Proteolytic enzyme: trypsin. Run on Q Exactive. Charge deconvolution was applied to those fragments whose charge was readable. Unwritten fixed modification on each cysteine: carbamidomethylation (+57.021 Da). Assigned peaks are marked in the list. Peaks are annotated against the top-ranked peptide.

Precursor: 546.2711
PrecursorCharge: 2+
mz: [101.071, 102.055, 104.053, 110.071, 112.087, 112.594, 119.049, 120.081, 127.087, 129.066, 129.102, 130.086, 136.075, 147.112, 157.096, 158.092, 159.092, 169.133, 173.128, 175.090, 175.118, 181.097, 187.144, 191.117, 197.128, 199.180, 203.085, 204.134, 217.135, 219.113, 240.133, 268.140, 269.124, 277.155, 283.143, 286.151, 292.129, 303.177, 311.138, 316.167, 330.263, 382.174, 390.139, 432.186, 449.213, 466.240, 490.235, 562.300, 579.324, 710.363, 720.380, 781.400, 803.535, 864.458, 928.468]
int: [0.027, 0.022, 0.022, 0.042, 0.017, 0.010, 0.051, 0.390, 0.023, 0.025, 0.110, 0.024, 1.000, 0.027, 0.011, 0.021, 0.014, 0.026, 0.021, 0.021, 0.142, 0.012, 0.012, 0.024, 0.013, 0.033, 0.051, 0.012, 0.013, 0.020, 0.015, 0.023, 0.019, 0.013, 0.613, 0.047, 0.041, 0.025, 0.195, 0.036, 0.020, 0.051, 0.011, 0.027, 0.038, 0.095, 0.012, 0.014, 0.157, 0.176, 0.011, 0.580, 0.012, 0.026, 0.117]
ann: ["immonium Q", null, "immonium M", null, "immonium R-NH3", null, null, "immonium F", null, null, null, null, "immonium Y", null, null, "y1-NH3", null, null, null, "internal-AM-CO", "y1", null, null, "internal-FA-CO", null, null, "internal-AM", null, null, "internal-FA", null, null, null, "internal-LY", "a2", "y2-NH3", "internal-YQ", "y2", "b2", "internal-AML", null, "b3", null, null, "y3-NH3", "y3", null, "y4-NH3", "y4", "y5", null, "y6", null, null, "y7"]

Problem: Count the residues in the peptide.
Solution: 8 residues in total.

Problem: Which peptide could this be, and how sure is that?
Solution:
1) YFAMLYQR - very strong, 99%

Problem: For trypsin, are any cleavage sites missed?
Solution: No, none.

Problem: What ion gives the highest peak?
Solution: The ion immonium Y gives the peak at m/z 136.075; it corresponds to the immonium ion of tyrosine.

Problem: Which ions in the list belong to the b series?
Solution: b2 and b3.